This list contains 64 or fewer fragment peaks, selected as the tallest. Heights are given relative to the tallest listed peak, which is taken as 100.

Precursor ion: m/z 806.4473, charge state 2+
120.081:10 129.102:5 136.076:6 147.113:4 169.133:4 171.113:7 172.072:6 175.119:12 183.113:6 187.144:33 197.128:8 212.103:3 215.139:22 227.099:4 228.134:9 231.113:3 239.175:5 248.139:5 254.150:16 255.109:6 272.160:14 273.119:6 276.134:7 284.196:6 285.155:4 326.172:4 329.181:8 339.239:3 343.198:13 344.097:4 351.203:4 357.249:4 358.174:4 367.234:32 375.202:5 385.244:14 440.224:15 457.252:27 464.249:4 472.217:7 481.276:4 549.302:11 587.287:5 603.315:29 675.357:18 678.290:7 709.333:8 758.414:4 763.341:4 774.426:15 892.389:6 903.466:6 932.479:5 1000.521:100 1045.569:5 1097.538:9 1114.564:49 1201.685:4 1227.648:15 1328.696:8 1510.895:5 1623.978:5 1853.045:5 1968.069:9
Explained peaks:
- 175.119: y1 +R
- 457.252: y4 +PGQ
- 675.357: y6 +AF
- 774.426: y7 +V
- 903.466: y8 +E
- 1000.521: y9 +P
- 1114.564: y10 +N
- 1227.648: y11 +I
- 1328.696: y12 +T
- 171.113: b2 +IG
- 284.196: b3 +I
- 385.244: b4 +T
- 440.224: y4-NH3
- 1097.538: y10-NH3
- 367.234: b4-H2O
- 357.249: a4
- 187.144: int. IT-CO
- 197.128: int. IT-H2O
- 212.103: int. NP
- 215.139: int. IT
- 228.134: int. IN
- 254.150: int. GIT-H2O
- 272.160: int. GIT
- 326.172: int. PEV
- 329.181: int. TIN
- 120.081: immonium F
Leading candidate: IGITINPEVAFPGQR, probability 99%
Calculated mass: 1610.8780 Da; Mass error: +1.2 ppm; Share of listed intensity explained: 67%; Bonds covered: 10 of 14; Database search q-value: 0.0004; Observed mass: 1610.880 Da

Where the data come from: Organisms in this study: Spodoptera frugiperda and Trichoplusia ni. Recorded for this sample: strain: Sf21; material: cells; extract: tryptic peptides, high pH reversed-phase prefractionated; method: MaxQuant Andromeda peak list, HCD FTMS. The proteins underwent trypsin digestion. Where isotope peaks gave a fragment's charge, it was converted to its singly charged m/z.